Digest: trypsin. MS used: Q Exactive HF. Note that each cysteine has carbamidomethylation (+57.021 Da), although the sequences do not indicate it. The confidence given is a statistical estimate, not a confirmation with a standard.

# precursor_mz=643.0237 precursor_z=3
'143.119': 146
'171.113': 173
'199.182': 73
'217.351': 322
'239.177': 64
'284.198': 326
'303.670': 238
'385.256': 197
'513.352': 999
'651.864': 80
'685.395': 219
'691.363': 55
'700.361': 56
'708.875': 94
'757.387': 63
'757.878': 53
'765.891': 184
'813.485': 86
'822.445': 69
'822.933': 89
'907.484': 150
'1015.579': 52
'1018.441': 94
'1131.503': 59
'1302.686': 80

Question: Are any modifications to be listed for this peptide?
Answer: No, nothing to report.

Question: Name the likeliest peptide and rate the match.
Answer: IGLLNNGTETTKGDPLRK [99%]

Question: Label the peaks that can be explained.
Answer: a2 (143.119); b2 (171.113); b3 (284.198); y4 (513.352); y12(2+) (651.864); y6 (685.395); y13-NH3(2+) (700.361); y13(2+) (708.875); y14-NH3(2+) (757.387); y14(2+) (765.891); y7 (813.485); y15(2+) (822.445); y17(2+) (907.484); y9 (1015.579); y12 (1302.686)

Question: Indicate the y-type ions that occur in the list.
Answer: y4, y6, y7, y9, y12, y13, y14, y15 and y17.